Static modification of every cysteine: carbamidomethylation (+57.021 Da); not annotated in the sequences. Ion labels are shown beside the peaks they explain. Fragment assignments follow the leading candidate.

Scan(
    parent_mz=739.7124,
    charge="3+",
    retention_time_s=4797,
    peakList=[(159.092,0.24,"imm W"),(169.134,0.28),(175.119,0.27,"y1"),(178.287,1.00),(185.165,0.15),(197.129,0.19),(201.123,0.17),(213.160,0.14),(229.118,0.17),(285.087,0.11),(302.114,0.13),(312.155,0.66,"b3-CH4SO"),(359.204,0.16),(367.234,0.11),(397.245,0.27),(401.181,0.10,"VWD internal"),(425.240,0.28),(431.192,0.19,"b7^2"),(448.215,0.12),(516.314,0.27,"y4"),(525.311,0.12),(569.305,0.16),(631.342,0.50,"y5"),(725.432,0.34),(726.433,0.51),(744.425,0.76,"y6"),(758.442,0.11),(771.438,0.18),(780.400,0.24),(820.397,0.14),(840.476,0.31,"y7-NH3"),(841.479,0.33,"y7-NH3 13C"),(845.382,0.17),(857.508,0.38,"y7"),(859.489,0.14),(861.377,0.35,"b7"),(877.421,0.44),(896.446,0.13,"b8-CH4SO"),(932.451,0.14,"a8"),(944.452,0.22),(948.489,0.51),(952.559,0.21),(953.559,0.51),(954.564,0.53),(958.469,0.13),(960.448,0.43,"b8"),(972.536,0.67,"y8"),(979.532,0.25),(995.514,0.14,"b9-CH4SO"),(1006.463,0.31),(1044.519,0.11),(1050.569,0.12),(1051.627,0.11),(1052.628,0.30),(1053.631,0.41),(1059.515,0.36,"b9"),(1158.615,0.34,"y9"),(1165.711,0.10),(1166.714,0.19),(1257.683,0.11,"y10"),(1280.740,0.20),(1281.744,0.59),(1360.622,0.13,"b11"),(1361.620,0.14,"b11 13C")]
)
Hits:
1. M(ox)VEREEAVVWDILDEVIR (prob. 0.99)
Chemical formula: C97H157N25O32S | Calculated mass: 2216.1147 Da | Mass error: +0.3 ppm | Source protein: DNA-directed RNA polymerase subunit beta' (rpoC, P0A8T8) | Location: 400-417 | Precursor neutral mass: 2216.115 Da | Residues whose order the peaks leave open: M1-A7, E15-I17

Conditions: The biological source of the sample is Escherichia coli. Recorded for this sample: run type: fraction series; strain: K12; material: affinity pull-down eluate from cell lysate; genotype: SPA-tagged nusG; treatment: anti-FLAG pull-down, bait NusG; extract: sulfo-SDA crosslinked tryptic peptides, peptide size exclusion fraction; fraction: SEC fraction 07. Cleaved with trypsin. Acquired on Orbitrap Fusion Lumos.